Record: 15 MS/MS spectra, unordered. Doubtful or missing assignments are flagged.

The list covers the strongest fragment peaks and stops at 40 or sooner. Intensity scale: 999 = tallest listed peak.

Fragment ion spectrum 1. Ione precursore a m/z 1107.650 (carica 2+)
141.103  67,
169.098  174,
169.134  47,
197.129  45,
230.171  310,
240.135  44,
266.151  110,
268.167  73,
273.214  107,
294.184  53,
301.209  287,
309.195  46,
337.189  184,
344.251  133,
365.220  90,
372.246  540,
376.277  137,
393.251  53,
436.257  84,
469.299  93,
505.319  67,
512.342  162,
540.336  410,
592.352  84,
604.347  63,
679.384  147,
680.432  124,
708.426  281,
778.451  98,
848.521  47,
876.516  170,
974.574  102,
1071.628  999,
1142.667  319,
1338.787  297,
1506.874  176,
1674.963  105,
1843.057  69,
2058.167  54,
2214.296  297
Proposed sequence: [TMT6plex]-AAPAPAPAPVAPPVVSSEK[TMT6plex]
P(correct): 99%
Molecular formula: C96[13C]8H170N22[15N]2O28; Measured neutral mass: 2213.285 Da; Residues whose order the peaks leave open: P5-A6, P7-A8, P9-V10, P13-V14
Explained peaks:
y(8)	1071.628
b(2)	372.246
b(4)	540.336
y(9)	1142.667
tag ion	230.171
y(11)	1338.787
precursor	2214.296
b(1)	301.209
b(6)	708.426
int. APAP	337.189
y(13)	1506.874
int. AP	169.098
b(8)	876.516
a(4)	512.342
y(4)	679.384
y(1)	376.277
a(2)	344.251
a(6)	680.432
int. PAP	266.151
a(1)	273.214
y(15)	1674.963
y(7)	974.574
y(5)	778.451
b(3)	469.299
int. PAPV	365.220
int. PAPVA	436.257
y(3)	592.352
int. APV	268.167
y(17)	1843.057
y(2)	505.319
int. AP-CO	141.103
int. PPVV	393.251
int. PPV	294.184
int. PV-CO	169.134
a(8)	848.521
int. PV	197.129
int. APA	240.135

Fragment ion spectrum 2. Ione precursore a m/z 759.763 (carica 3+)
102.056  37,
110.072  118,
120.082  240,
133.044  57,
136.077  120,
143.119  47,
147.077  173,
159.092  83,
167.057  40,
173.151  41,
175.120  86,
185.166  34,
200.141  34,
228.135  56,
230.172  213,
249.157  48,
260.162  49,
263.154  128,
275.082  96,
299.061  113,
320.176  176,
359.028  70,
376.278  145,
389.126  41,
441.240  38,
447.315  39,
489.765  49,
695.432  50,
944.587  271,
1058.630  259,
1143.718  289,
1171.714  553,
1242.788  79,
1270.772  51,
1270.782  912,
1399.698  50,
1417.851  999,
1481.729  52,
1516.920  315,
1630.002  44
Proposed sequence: [TMT6plex]-EK[TMT6plex]LDNLVFVINC[Carbamidomethyl]NLQ
P(correct): 99%
Molecular formula: C96[13C]8H171N23[15N]2O29S; Measured neutral mass: 2276.267 Da; Residues whose order the peaks leave open: E1-D4, N11-N13
Explained peaks:
b(8)	1417.851
b(7)	1270.782
b(6)	1171.714
b(9)	1516.920
a(6)	1143.718
b(4)	944.587
b(5)	1058.630
imm F	120.082
tag ion	230.172
y(1)	147.077
int. NC[Carbamidomethyl]	275.082
a(7)	1242.788
imm C(cam)	133.044
int. NL	228.135
y(2)	260.162
b(10)	1630.002
int. NC[Carbamidomethyl]N	389.126
imm E	102.056
int. NL-CO	200.141

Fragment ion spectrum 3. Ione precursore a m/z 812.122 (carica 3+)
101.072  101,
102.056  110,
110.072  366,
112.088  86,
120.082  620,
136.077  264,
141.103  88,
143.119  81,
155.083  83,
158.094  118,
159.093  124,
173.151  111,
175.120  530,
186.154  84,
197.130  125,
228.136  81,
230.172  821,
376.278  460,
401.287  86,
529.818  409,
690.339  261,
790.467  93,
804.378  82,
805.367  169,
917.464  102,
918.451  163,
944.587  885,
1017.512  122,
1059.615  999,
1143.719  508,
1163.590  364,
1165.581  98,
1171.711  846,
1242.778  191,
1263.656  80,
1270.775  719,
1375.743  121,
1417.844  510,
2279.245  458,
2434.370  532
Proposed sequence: [TMT6plex]-EK[TMT6plex]LDNLVFVIN[Deamidated]C[Carbamidomethyl]NLQR
P(correct): 90%
Other contenders: [TMT6plex]-EK[TMT6plex]LDNLVFVINC[Carbamidomethyl]NLQ[Deamidated]R (prob. 5%)
Same sequence; the site is what is uncertain.
Molecular formula: C102[13C]8H182N26[15N]2O31S; Measured neutral mass: 2433.344 Da; Residues whose order the peaks leave open: E1-D4, C12-Q15
Explained peaks under the best match:
b(4)	944.587
b(6)	1171.711
tag ion	230.172
b(7)	1270.775
imm F	120.082
precursor	2434.370
y(1)	175.120
b(8)	1417.844
a(6)	1143.719
b(5) 2+	529.818
y(5)	690.339
y(6)	805.367
y(7)	918.451
y(8)	1017.512
y(1)-NH3	158.094
imm E	102.056
imm Q	101.072
imm R-NH3	112.088
int. NL	228.136
y(10)	1263.656

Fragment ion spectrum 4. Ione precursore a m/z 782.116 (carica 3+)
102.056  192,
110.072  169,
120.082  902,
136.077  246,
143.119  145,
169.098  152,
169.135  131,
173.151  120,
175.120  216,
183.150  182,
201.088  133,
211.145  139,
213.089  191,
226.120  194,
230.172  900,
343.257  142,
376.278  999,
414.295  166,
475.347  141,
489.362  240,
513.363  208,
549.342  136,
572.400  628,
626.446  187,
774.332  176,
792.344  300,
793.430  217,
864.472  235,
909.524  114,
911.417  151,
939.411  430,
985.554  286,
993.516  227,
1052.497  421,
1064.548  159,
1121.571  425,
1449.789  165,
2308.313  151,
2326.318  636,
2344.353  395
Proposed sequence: [TMT6plex]-LAVLEGDLK[TMT6plex]QPAPFTMR
P(correct): 55%
Other contenders: [TMT6plex]-IAVLPGDGIGPEIVAEAVK[TMT6plex] with a potassium ion in place of a proton (+37.956 Da); the site is not settled (prob. 5%)
More than one peptide fits the precursor and some of the fragments.
Measured neutral mass: 2343.326 Da
Explained peaks under the best match:
imm F	120.082
tag ion	230.172
precursor	2344.353
y(1)	175.120
b(3)	513.363
imm E	102.056
b(4)	626.446
b(2)	414.295
b(1)	343.257
b(7)-H2O	909.524

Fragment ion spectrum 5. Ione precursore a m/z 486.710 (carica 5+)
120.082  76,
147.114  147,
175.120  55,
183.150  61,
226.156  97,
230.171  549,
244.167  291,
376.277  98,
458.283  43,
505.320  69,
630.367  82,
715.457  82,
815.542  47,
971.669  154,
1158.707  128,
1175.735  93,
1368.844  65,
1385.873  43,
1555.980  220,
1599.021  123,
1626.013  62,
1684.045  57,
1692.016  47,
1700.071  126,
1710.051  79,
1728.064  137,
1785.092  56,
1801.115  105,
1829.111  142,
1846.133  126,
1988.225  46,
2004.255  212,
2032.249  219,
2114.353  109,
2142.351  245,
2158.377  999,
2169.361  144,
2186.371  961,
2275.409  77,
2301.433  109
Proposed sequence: unknown
Measured neutral mass: 2428.514 Da

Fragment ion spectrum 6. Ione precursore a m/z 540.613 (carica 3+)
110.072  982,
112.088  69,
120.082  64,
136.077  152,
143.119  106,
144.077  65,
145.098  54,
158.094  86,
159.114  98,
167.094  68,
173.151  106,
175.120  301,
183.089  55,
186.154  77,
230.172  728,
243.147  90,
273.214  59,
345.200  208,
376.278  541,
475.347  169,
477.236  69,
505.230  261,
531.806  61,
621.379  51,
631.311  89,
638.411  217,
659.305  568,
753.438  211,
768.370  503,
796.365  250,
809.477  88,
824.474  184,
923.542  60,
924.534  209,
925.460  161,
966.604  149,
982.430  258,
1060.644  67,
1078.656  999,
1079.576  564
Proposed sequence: [TMT6plex]-DC[Carbamidomethyl]PGHADYVK[TMT6plex]
P(correct): 99%
Molecular formula: C65[13C]8H112N16[15N]2O21S; Measured neutral mass: 1618.817 Da; Residues whose order the peaks leave open: P3-G4
Explained peaks:
imm H	110.072
tag ion	230.172
b(4)	659.305
y(1)	376.278
a(5)	768.370
b(2)	505.230
b(7)	982.430
b(5)	796.365
y(3)	638.411
y(4)	753.438
b(1)	345.200
y(5)	824.474
y(2)	475.347
imm Y	136.077
a(4)	631.311
a(2)	477.236
y(3)-NH3	621.379

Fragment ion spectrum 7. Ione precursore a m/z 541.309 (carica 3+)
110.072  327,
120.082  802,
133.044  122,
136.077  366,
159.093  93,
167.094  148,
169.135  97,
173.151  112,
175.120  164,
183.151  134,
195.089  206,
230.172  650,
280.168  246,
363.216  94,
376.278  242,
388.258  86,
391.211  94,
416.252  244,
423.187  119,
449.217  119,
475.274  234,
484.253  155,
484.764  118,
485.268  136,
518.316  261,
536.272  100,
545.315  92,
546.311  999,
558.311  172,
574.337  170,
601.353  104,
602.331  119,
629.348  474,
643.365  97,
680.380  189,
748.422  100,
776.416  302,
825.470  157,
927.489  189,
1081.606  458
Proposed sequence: [TMT6plex]-STGAPISVPVGHGTL
P(correct): 75%
Measured neutral mass: 1620.905 Da
Explained peaks:
b(4)	546.311
tag ion	230.172
imm H	110.072
a(4)	518.316
b(3)	475.274
y(7)	680.380
y(12) 2+	574.337
b(7)-H2O	825.470
y(5)	484.253
b(5)	643.365
int. PVGH	391.211

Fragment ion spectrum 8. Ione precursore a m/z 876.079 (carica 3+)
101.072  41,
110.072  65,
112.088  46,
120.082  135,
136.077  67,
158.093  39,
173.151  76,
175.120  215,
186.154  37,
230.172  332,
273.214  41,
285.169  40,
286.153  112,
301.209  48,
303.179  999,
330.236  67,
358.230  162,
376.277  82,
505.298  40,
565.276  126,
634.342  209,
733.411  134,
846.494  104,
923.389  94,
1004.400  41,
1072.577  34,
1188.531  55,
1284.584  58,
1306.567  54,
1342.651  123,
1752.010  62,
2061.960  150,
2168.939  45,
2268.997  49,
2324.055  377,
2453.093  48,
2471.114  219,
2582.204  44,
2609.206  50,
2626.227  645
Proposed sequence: [TMT6plex]-QFEVLSTNGDTFLGGEDFDQR with a sodium ion in place of a proton (+21.982 Da) (unlocalised)
P(correct): 90%
Measured neutral mass: 2625.215 Da
Explained peaks:
y(2)	303.179
precursor	2626.227
b(19)	2324.055
tag ion	230.172
y(1)	175.120
b(3)	634.342
b(1)	358.230
b(17)	2061.960
imm F	120.082
b(4)	733.411
y(4)	565.276
b(10)	1342.651
y(2)-NH3	286.153
b(5)	846.494
y(8)	923.389
a(1)	330.236
y(11)	1284.584
y(20)	2268.997
imm R-NH3	112.088
imm Q	101.072
b(2)	505.298
y(2)-H2O	285.169
y(1)-NH3	158.093

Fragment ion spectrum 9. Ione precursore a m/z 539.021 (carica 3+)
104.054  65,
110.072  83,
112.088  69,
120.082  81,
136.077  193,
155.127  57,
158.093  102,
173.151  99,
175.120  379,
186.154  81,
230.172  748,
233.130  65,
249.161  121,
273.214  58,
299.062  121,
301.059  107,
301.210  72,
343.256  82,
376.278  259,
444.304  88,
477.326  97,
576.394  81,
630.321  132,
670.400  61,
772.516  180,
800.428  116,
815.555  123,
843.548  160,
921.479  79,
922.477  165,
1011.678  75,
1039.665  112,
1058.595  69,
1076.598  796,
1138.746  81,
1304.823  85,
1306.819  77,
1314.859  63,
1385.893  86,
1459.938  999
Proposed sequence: [TMT6plex]-AGQK[TMT6plex]PVVTK[TMT6plex]
P(correct): 99%
Molecular formula: C65[13C]12H134N15[15N]3O18; Measured neutral mass: 1614.041 Da; Residues whose order the peaks leave open: G2-K4, P5-V6
Explained peaks:
tag ion	230.172
y(1)	376.278
y(5)	772.516
b(4)	843.548
a(4)	815.555
b(6)	1039.665
y(2)	477.326
y(3)	576.394
b(7)	1138.746
a(6)	1011.678
b(1)	301.210
y(8)	1314.859
a(1)	273.214

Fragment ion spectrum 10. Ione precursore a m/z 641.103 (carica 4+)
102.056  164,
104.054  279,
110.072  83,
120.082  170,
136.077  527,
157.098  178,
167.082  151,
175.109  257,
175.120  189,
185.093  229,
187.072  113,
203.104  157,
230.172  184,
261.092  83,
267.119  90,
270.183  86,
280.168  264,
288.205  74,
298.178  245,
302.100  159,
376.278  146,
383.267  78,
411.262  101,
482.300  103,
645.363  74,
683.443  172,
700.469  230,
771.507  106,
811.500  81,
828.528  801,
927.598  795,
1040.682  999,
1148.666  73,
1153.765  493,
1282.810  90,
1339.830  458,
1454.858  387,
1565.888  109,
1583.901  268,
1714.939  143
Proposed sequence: TTPSIIAYMEDGEILVGAPAK[TMT6plex]R
P(correct): 99%
Molecular formula: C111[13C]4H190N27[15N]O35S; Measured neutral mass: 2560.383 Da; Residues whose order the peaks leave open: P3-Y8, P19-K21
Explained peaks:
y(8)	1040.682
y(6)	828.528
y(7)	927.598
imm Y	136.077
y(9)	1153.765
y(11)	1339.830
y(12)	1454.858
imm M	104.054
y(13)	1583.901
int. PSI-H2O	280.168
a(2)	175.109
int. PSI	298.178
y(4)	700.469
b(2)-H2O	185.093
y(1)	175.120
tag ion	230.172
int. VG	157.098
y(4)-NH3	683.443
imm E	102.056
int. EDG	302.100
b(2)	203.104
y(14)	1714.939
int. GE	187.072
y(13)-H2O	1565.888
y(5)	771.507
int. PSIIA	482.300
int. PSII	411.262
y(10)	1282.810
int. LVG	270.183
int. ME	261.092
y(6)-NH3	811.500
int. ILVG	383.267
int. PSIIAY	645.363

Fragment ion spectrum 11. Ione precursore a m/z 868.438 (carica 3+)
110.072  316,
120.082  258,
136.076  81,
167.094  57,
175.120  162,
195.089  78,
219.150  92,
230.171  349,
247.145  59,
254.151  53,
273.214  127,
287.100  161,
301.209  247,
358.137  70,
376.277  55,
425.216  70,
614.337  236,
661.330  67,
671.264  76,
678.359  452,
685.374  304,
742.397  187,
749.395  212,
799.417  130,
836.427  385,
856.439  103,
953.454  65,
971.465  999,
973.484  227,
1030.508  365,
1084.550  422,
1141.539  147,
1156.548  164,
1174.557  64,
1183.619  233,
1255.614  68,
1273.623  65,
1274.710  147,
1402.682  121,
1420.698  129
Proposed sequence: no confident match
Measured neutral mass: 2602.292 Da

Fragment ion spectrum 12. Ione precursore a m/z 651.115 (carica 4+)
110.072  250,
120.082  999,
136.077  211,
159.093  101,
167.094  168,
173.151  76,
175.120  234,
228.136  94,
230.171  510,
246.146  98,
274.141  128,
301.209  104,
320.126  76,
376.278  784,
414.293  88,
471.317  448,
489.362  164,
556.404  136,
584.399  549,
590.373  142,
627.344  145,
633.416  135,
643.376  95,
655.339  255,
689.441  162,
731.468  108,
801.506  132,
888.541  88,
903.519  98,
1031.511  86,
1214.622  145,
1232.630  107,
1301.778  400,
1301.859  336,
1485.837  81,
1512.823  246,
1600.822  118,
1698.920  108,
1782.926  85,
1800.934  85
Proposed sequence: [TMT6plex]-ALGIFGDSVTTDH[Carbamidomethyl]ISPAGSIK[TMT6plex]
P(correct): 75%
Measured neutral mass: 2600.431 Da
Explained peaks:
imm F	120.082
y(1)	376.278
b(4)	584.399
tag ion	230.171
b(3)	471.317
imm H	110.072
y(12)	1512.823
y(2)	489.362
a(4)	556.404
y(4)	633.416
y(6)	801.506
b(13)	1600.822
y(14)	1698.920
b(5)	731.468
b(1)	301.209
b(7)	903.519
b(2)	414.293
y(7)	888.541
b(15)-H2O	1782.926
b(15)	1800.934
int. FGD	320.126

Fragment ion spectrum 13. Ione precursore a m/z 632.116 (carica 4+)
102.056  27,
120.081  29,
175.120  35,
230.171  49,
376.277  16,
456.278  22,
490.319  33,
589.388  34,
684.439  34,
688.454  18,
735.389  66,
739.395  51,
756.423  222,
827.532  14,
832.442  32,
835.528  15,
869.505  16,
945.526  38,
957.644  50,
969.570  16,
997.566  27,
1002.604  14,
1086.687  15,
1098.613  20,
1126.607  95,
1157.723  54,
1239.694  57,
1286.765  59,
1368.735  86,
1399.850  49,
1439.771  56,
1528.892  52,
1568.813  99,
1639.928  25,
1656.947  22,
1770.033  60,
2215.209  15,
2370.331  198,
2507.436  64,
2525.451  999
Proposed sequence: [TMT6plex]-SRPADIQELEAEIAQLK[TMT6plex]R
P(correct): 99%
Molecular formula: C104[13C]8H191N29[15N]2O34; Measured neutral mass: 2524.435 Da; Residues whose order the peaks leave open: S1-D5, I13-K17
Explained peaks:
precursor	2525.451
b(5)	756.423
b(12)	1568.813
b(8)	1126.607
b(10)	1368.735
y(13)	1770.033
y(9)	1286.765
b(9)	1239.694
b(11)	1439.771
y(8)	1157.723
y(11)	1528.892
b(5)-NH3	739.395
y(6)	957.644
tag ion	230.171
y(10)	1399.850
y(1)	175.120
b(13)-H2O 2+	832.442
b(7)	997.566
imm E	102.056
y(12)-NH3	1639.928
y(12)	1656.947
b(2)-NH3	456.278
a(8)	1098.613
b(6)	869.505
a(7)	969.570
y(7)	1086.687
y(5)-NH3	827.532

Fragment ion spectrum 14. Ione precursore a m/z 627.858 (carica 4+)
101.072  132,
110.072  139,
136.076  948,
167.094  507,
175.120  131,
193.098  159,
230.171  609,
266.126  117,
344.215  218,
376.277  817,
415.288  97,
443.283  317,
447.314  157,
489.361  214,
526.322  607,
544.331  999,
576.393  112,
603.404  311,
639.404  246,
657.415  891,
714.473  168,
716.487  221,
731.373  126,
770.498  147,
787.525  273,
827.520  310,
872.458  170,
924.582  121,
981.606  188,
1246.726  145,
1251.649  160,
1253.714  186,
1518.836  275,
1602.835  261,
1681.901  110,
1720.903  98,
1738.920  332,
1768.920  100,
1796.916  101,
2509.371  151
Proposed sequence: [TMT6plex]-NVTIIGYGSQGHAH[Carbamidomethyl]ALNLK[TMT6plex]
P(correct): 40%
Other contenders: [TMT6plex]-NVTIIGYGSQGH[Carbamidomethyl]AHALNLK[TMT6plex] (prob. 30%)
Same sequence; the site is what is uncertain.
Measured neutral mass: 2507.403 Da
Explained peaks under the best match:
b(3)	544.331
imm Y	136.076
b(4)	657.415
y(1)	376.277
tag ion	230.171
b(3)-H2O	526.322
y(14)	1738.920
b(2)	443.283
y(3)	603.404
b(6)	827.520
y(12)	1518.836
y(5)	787.525
b(4)-H2O	639.404
y(4)	716.487
b(1)	344.215
y(2)	489.361
y(6)	981.606
b(5)	770.498
y(9)	1246.726
imm H	110.072
imm Q	101.072
int. AH[Carbamidomethyl]	266.126
y(13)	1681.901
y(14)-H2O	1720.903
a(2)	415.288

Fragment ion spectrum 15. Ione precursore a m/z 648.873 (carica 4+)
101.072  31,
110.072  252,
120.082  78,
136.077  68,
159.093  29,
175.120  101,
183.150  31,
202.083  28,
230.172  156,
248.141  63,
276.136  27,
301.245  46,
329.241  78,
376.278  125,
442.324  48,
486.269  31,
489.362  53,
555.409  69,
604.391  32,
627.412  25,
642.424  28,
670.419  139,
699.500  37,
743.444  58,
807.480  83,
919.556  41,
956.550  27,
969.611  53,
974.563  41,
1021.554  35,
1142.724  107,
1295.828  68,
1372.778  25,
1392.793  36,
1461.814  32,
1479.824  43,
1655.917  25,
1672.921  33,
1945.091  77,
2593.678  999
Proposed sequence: [TMT6plex]-VMPLHISNVALVDANGK[TMT6plex]P[Oxidation]SR
P(correct): 35%
Measured neutral mass: 2591.463 Da
Explained peaks:
imm H	110.072
tag ion	230.172
b(4)	670.419
y(1)	175.120
b(5)	807.480
b(1)	329.241
b(12)-H2O 2+	743.444
a(1)	301.245
y(7)	974.563
y(14)	1672.921
a(4)	642.424
y(7)-H2O	956.550
y(11)	1372.778

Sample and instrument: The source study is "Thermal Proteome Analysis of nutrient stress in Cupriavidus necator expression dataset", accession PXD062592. Organism(s): Cupriavidus necator H16. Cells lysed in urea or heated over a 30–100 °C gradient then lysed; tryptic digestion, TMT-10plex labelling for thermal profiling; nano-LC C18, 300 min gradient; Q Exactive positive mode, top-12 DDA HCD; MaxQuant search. Cleavage enzyme: trypsin. Acquired on Q Exactive. Charge deconvolution was applied to those fragments whose charge was readable.